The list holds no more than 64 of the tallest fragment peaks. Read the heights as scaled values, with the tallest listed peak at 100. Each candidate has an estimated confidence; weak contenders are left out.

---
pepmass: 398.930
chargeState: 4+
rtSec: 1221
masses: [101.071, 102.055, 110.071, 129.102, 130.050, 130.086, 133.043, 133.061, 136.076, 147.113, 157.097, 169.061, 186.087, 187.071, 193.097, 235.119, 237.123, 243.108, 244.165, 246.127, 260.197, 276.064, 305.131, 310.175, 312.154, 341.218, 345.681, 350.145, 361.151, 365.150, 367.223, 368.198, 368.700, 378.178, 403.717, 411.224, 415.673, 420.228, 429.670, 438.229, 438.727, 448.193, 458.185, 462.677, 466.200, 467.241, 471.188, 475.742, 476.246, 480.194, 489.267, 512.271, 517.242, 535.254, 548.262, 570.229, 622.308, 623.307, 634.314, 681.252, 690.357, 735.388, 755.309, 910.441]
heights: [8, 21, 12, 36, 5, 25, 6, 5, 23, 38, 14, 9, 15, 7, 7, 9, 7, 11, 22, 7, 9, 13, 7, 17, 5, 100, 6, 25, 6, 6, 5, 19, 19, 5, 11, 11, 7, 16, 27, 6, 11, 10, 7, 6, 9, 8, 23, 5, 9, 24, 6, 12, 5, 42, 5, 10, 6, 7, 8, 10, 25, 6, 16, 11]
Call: C[Carbamidomethyl]M[Oxidation]HRQETVDC[Carbamidomethyl]LK [very strong]
Molecular formula: C62H105N21O22S3 | Measured neutral mass: 1591.691 Da | Residues the ladder does not order: C1-Q5
Peaks accounted for: 147.113 [y1]; 260.197 [y2]; 420.228 [y3]; 535.254 [y4]; 365.150 [b5++]; 429.670 [b6++]; 480.194 [b7++]; 129.102 [y1-H2O]; 130.086 [y1-NH3]; 517.242 [y4-H2O]; 471.188 [b7-H2O++]; 133.043 [a1]; 101.071 [Q immonium]; 102.055 [E immonium]; 110.071 [H immonium]

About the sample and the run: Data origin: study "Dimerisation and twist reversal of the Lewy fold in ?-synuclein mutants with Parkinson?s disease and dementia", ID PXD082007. The biological material was derived from Homo sapiens. Digestion enzyme: trypsin. Peptide fragmentation: HCD.